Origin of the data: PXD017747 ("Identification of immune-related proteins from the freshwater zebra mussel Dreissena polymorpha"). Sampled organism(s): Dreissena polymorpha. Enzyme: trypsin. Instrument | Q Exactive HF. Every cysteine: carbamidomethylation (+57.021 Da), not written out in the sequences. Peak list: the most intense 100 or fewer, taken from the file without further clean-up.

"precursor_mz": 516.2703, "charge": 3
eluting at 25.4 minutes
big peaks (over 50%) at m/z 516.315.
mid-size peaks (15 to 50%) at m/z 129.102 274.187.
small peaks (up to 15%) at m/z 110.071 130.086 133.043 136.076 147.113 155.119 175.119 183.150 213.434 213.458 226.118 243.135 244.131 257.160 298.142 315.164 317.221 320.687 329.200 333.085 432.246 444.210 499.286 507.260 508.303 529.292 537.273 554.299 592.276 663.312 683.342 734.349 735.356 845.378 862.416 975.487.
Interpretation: KADKEIQAACDGLK - 99%
Modified residues: only the fixed ones
Elemental formula: C64H111N19O23S
Calculated mass: 1545.7821 Da
Precursor error: +4.5 ppm
Share of listed intensity explained: 36%
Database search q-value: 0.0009
From protein: Cystatin domain-containing protein (DPMN_051146, A0A9D4CI23)
Protein's organism: Dreissena polymorpha
Residues whose order the peaks leave open: K1-D3, K4-E5, G12-L13
Peak identities: 147.113 -> y_1, 317.221 -> y_3, 432.246 -> y_4, 592.276 -> y_5, 663.312 -> y_6, 734.349 -> y_7, 862.416 -> y_8, 975.487 -> y_9, 315.164 -> b_3, 129.102 -> y_1-H2O, 130.086 -> y_1-NH3, 845.378 -> y_8-NH3, 298.142 -> b_3-NH3, 554.299 -> b_5-H2O, 333.085 -> int. CDG, 444.210 -> int. ADKE, 499.286 -> int. KEIQ, 133.043 -> imm(C(cam)), 735.356 -> y_7 M+1